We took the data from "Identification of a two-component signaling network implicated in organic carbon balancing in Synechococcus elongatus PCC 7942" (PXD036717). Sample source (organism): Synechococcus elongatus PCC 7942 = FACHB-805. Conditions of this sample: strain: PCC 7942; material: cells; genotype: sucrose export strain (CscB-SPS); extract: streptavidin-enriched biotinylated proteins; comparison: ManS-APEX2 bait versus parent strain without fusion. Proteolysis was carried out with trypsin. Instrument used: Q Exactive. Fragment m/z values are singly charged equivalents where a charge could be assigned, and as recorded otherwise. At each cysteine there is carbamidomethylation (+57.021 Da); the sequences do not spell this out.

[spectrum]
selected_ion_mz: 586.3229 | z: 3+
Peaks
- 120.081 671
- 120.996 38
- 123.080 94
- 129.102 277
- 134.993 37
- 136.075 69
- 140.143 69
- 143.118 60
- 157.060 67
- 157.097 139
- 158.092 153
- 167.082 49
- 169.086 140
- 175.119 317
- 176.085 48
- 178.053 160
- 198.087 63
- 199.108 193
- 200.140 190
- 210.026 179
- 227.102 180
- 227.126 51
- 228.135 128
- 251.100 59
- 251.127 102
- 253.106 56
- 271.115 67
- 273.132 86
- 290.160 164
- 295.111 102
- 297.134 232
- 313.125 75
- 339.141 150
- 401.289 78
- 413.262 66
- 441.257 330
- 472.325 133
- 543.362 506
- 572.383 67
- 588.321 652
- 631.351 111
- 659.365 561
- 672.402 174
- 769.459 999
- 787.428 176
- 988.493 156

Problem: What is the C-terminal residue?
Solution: Arginine, R.

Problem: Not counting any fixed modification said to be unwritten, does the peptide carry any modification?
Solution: Negative.

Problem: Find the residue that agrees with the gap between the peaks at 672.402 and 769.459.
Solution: The residue mass of proline (P) is 97.053, which matches the gap of 97.057.

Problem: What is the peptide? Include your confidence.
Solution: RVNAFAQSNPEAAIIR - probable, 90%

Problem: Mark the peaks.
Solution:
120.081 b(2)-NH3++
158.092 y(1)-NH3
175.119 y(1)
199.108 int(PE-CO)
227.102 int(PE)
401.289 y(3)
413.262 a(4)
441.257 b(4)
472.325 y(4)
543.362 y(5)
588.321 b(5)
659.365 b(6)
672.402 y(6)
769.459 y(7)
787.428 b(7)
988.493 b(9)

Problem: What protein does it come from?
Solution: LL-diaminopimelate aminotransferase (dapL, Q31PY6), residues 23 to 38.

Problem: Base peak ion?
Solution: The peak at m/z 769.459 is assigned to y(7), which represents the last 7 residues (PEAAIIR), charge 1+.